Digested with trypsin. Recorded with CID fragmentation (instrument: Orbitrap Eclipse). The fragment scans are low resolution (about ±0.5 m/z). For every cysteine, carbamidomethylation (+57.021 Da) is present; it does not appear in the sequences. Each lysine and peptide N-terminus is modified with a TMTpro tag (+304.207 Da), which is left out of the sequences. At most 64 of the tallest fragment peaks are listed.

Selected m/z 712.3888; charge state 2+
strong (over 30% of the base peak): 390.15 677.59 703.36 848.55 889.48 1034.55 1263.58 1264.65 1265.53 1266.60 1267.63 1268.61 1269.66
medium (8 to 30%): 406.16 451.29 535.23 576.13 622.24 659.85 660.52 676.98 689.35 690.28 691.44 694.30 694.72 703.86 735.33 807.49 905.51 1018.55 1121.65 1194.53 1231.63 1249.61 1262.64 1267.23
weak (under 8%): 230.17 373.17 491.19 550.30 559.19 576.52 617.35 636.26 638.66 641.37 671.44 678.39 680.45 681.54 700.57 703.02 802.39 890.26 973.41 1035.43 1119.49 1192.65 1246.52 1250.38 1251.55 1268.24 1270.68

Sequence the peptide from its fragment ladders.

The uncharged mass of the precursor at m/z 712.3888 (2+) is 1422.763 Da.

Series: y; read from: C-terminus; start: water plus a proton (19.018):
y? 390.15: +371.13 = a gap, not read here
y? 576.13: +185.98 = a gap, perhaps W, or A + D, or E + G, or S + V
y? 689.35: +113.22 = L/I
y? 802.39: +113.04 = L/I
y? 889.48: +87.09 = S
y? 1018.55: +129.07 = E
Final y -> MH+: 405.22 = T with the terminal +304.21

The b-ion series, read from the N-terminus, with a start of 1.007 (one proton):
b1 406.16: +405.15 = T with the terminal +304.21
b2 535.23: +129.07 = E
b3 622.24: +87.01 = S
b4 735.33: +113.09 = L/I
b5 848.55: +113.22 = L/I
b6 905.51: +56.96 = G
b7 1034.55: +129.04 = E
b8 1121.65: +87.10 = S
b9 1249.61: +127.96 = Q
Mass difference, last b ion to MH+ minus H2O: 156.15 = R

Sequence matched: TESLLGESQR (theoretical mass 1422.764 Da). The steps do not tell L from I, so the letters chosen there are not shown by the ladders.

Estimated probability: 99%
Fragment annotation:
373.17 → y3-NH3
390.15 → y3
406.16 → b1
535.23 → b2
559.19 → y5-NH3
576.13 → y5
622.24 → b3
671.44 → y6-H2O
689.35 → y6
703.36 → parent-H2O^2
735.33 → b4
802.39 → y7
848.55 → b5
889.48 → y8
905.51 → b6
1018.55 → y9
1034.55 → b7
1035.43 → b7 13C
1121.65 → b8
1231.63 → b9-H2O
1249.61 → b9